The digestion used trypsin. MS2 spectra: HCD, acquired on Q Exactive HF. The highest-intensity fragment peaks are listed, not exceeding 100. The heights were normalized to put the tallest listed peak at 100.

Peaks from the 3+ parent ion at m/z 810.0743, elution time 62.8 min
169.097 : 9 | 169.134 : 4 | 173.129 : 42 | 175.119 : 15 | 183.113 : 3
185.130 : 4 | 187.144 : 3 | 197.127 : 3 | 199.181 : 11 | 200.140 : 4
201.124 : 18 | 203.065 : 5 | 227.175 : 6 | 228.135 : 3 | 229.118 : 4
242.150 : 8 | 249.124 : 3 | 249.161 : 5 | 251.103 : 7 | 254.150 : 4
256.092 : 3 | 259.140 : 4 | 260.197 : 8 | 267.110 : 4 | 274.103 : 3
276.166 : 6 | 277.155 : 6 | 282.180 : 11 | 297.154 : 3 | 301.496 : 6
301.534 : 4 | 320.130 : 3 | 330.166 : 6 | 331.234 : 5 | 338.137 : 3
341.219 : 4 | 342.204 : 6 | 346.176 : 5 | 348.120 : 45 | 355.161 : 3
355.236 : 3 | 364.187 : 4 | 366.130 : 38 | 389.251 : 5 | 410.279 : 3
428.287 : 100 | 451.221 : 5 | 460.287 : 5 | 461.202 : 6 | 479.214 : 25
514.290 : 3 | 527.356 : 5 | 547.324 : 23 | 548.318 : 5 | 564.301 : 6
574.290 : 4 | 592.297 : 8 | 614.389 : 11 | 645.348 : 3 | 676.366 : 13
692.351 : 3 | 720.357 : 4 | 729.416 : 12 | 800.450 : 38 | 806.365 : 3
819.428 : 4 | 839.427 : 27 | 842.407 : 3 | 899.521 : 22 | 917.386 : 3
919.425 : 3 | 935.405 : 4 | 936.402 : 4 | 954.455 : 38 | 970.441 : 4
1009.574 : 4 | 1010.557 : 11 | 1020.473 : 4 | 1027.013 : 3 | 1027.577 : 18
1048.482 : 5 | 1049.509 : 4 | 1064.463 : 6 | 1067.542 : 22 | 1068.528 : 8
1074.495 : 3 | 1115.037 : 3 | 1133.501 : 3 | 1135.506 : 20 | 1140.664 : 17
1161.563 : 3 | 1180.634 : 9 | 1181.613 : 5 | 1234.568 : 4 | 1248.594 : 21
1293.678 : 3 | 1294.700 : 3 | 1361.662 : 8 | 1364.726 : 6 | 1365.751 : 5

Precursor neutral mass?
Neutral mass = 3 × (m/z − 1.00728) = 2427.201 Da.

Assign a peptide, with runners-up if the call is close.
TVEFYASHEALLLDYESALTR [very high]

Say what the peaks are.
173.129 is a2, 175.119 is y1, 183.113 is b2-18, 201.124 is b2, 259.140 is y2-17, 276.166 is y2, 330.166 is b3, 342.204 is int. LLD, 389.251 is y3, 460.287 is y4, 547.324 is y5, 676.366 is y6, 839.427 is y7, 954.455 is y8, 1020.473 is b18(2+), 1064.463 is b9, 1067.542 is y9, 1135.506 is b10, 1180.634 is y10, 1248.594 is b11, 1361.662 is b12, 1364.726 is y12